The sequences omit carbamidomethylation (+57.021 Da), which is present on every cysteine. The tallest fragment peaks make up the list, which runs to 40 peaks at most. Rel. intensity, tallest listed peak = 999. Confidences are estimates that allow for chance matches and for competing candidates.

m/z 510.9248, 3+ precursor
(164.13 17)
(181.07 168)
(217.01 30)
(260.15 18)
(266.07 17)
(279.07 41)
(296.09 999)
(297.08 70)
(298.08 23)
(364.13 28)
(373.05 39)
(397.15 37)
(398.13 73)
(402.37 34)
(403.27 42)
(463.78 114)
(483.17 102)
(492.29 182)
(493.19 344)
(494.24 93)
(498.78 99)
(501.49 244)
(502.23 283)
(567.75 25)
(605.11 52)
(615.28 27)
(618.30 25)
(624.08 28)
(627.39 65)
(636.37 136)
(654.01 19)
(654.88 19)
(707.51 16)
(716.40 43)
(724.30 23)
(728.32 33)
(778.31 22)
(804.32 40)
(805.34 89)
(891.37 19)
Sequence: VCHAHPTLSEAFR[Label:13C(6)] (confidence 99%)
Modifications: a heavy SILAC label on R13
Chemical formula: C60[13C]6H101N21O19S
Share of listed intensity explained: 36%
Neutral mass: 1529.753 Da
Order taken from the database: A4-H5, P6-T7, E10-F12
Peak annotations: {"b9-H2O^2": 493.19, "b9^2": 502.23, "y1": 181.07, "y11^2": 636.37, "y8^2": 463.78, "y11-H2O^2": 627.39, "b5": 605.11, "y12^2": 716.40, "b3": 397.15, "b7^2": 402.37, "y6": 728.32, "y5": 615.28, "y10^2": 567.75}

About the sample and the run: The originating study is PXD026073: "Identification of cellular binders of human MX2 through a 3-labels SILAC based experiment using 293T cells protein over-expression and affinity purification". In terms of species, the sample is from Homo sapiens. Protease for the digest: trypsin. Instrument of acquisition: LTQ Orbitrap Velos. Fragment masses are of low resolution, good to about 0.5 m/z.